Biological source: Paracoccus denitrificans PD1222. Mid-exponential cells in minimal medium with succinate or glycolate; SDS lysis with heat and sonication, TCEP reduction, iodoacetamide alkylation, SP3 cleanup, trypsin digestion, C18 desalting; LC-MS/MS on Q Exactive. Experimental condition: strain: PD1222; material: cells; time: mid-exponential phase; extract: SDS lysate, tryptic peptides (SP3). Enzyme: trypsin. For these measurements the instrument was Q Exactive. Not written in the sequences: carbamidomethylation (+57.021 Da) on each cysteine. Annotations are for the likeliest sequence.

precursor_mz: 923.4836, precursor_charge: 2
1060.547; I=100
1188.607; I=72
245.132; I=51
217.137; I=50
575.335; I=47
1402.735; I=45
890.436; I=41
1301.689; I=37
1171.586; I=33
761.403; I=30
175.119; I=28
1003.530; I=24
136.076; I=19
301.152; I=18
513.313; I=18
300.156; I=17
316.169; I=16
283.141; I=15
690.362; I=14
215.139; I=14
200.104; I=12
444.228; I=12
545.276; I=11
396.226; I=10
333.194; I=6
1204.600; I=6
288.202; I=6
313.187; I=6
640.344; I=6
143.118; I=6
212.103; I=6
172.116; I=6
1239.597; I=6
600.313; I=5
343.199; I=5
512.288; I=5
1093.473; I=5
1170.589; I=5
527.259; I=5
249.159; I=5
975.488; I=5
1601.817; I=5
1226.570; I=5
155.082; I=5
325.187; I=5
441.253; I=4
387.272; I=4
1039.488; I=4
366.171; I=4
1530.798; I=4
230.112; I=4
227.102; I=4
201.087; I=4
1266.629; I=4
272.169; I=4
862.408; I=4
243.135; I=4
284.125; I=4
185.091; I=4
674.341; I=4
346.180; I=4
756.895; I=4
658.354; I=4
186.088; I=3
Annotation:
ion	m/z
y_1	175.12
internal-QG	186.09
internal-AQ	200.10
internal-EA	201.09
internal-QT-H2O	212.10
internal-TL	215.14
a_2	217.14
internal-QT	230.11
internal-LE	243.14
b_2	245.13
internal-AQT-H2O	283.14
y_2	288.20
internal-GLE	300.16
internal-AQT	301.15
internal-LAQ	313.19
b_3	316.17
internal-QTL-H2O	325.19
internal-QTL	343.20
y_3	387.27
b_4	444.23
b_5	545.28
y_5	575.34
b_6-H2O	640.34
b_6	658.35
y_6	690.36
y_14-H2O²⁺	756.90
y_7	761.40
y_8	890.44
y_9	1003.53
y_10	1060.55
y_11-H2O	1170.59
y_11-NH3	1171.59
y_11	1188.61
y_12	1301.69
y_13	1402.74
y_14	1530.80
Sequence: MLAQTLQGLEADGMVLR
Match probability: 99%
Modifications: none
Precursor error: +2.1 ppm
Matched intensity: 82%
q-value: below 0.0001
Observed mass: 1844.953 Da
Residues the ladder does not order: M1-L2, G13-M14